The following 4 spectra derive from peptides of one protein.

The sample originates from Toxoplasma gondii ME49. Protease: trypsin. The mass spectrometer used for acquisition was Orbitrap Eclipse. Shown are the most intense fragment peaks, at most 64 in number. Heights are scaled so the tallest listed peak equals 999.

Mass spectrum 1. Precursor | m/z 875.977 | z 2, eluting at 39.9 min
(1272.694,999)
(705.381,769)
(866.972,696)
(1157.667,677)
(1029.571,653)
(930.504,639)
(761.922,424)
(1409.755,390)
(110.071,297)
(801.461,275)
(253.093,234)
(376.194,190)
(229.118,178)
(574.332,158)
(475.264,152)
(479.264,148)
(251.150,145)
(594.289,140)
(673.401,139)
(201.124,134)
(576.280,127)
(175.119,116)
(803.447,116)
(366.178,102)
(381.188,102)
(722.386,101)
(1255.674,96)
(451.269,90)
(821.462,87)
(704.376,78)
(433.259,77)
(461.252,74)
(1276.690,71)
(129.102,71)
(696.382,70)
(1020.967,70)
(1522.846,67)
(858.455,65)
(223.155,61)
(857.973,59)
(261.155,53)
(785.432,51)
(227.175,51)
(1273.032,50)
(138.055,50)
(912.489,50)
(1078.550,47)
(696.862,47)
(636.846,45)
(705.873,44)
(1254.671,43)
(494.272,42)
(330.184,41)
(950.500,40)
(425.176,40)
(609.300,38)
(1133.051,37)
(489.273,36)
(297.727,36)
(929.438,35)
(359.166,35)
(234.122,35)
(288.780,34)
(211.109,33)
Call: EVLHDKVEQVVVSNR (confidence 0.99)
Ions assigned:
110.071  imm. H
175.119  y1
201.124  a2
211.109  b2-H2O
223.155  int LH-CO
229.118  b2
251.150  int LH
253.093  int HD
359.166  y3-NH3
366.178  int LHD
376.194  y3
381.188  int HDK
451.269  a4
461.252  b4-H2O
475.264  y4
479.264  b4
494.272  int LHDK
574.332  y5
576.280  b5-H2O
594.289  b5
636.846  y11(2+)
673.401  y6
696.382  y12-H2O(2+)
696.862  y12-NH3(2+)
704.376  b6-H2O
705.381  y12(2+)
722.386  b6
761.922  y13(2+)
801.461  y7
803.447  b7-H2O
821.462  b7
866.972  p-H2O(2+)
912.489  y8-H2O
930.504  y8
950.500  b8
1029.571  y9
1078.550  b9
1157.667  y10
1254.671  y11-H2O
1255.674  y11-NH3
1272.694  y11
1276.690  b11
1409.755  y12
1522.846  y13

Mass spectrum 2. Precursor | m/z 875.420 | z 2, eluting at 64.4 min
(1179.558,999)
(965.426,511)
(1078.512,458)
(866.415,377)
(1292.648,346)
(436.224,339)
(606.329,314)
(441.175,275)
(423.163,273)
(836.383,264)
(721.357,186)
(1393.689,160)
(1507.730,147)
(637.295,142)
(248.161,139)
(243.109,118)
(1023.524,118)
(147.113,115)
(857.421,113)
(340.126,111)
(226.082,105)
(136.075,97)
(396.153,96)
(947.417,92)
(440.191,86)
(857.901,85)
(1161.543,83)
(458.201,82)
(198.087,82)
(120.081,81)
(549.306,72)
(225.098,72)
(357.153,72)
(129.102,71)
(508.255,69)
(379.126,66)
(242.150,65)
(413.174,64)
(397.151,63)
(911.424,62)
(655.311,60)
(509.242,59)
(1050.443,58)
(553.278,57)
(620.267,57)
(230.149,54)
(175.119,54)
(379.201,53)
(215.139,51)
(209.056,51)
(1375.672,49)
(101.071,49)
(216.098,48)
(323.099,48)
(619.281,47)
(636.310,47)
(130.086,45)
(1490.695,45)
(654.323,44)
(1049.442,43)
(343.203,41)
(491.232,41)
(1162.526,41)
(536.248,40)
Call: QNNTLTIEDDGIGMTK (confidence 0.99)
Ions assigned:
101.071  a1
129.102  y1-H2O
130.086  y1-NH3
147.113  y1
198.087  int NT-H2O
215.139  int TL
216.098  int NT
225.098  b2-H2O
226.082  b2-NH3
230.149  y2-H2O
243.109  b2
248.161  y2
340.126  b3-NH3
357.153  b3
379.201  y3
436.224  y4
440.191  b4-H2O
441.175  b4-NH3
458.201  b4
549.306  y5
553.278  b5-H2O
606.329  y6
654.323  b6-H2O
655.311  b6-NH3
721.357  y7
836.383  y8
866.415  p-H2O(2+)
947.417  y9-H2O
965.426  y9
1078.512  y10
1161.543  y11-H2O
1162.526  y11-NH3
1179.558  y11
1292.648  y12
1375.672  y13-H2O
1393.689  y13
1490.695  y14-NH3
1507.730  y14

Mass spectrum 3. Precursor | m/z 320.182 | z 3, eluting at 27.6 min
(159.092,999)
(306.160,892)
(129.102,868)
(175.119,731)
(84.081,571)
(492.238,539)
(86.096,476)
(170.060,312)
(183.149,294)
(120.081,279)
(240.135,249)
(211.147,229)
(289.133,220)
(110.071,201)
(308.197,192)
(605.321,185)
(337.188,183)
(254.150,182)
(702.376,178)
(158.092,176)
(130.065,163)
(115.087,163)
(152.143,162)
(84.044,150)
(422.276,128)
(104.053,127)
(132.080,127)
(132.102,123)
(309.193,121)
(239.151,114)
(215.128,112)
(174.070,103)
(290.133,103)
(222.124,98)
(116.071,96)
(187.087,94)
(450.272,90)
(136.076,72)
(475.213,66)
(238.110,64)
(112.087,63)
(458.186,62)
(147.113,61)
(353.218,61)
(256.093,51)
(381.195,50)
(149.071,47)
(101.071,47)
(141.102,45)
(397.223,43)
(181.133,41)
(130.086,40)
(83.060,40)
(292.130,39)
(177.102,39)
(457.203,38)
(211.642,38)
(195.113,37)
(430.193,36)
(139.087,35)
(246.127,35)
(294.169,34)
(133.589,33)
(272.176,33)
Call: QKPLWMR (confidence 0.99)
Ions assigned:
84.044  imm. Q-NH3
84.081  imm. K-NH3
86.096  imm. L/I
101.071  a1
104.053  imm. M
112.087  imm. R-NH3
120.081  b2-H2O(2+)
158.092  y1-NH3
159.092  imm. W
175.119  y1
238.110  y3-NH3(2+)
239.151  b2-H2O
240.135  b2-NH3
289.133  y2-NH3
306.160  y2
337.188  b3-NH3
397.223  int PLW
450.272  b4-NH3
475.213  y3-NH3
492.238  y3
605.321  y4
702.376  y5

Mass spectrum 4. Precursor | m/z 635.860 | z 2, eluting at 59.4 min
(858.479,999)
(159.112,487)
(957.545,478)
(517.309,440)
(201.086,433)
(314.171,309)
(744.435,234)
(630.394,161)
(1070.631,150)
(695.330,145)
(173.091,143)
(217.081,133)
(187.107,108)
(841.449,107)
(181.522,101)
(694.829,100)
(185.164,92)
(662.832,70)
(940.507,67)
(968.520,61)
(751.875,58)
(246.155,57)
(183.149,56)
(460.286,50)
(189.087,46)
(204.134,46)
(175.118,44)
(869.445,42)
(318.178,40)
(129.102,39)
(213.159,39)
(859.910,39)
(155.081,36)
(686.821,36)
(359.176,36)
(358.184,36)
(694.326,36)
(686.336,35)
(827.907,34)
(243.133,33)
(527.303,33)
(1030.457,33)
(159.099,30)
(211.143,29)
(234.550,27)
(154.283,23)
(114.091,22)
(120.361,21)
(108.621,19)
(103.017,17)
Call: AELVNNLGTIAR (confidence 0.99)
Ions assigned:
173.091  a2
175.118  y1
185.164  int LV-CO
201.086  b2
213.159  int LV
243.133  int EL
246.155  y2
314.171  b3
460.286  y4
517.309  y5
527.303  y10-NH3(2+)
630.394  y6
744.435  y7
841.449  y8-NH3
858.479  y8
957.545  y9
1070.631  y10

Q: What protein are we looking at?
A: Heat shock protein HSP90 (HSP90, A0A125YVB7).

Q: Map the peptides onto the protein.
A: QNNTLTIEDDGIGMTK (72-87), AELVNNLGTIAR (88-99), QKPLWMR (270-276), EVLHDKVEQVVVSNR (554-568).

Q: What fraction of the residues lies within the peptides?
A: Covered: 50 of 708 residues = 7%.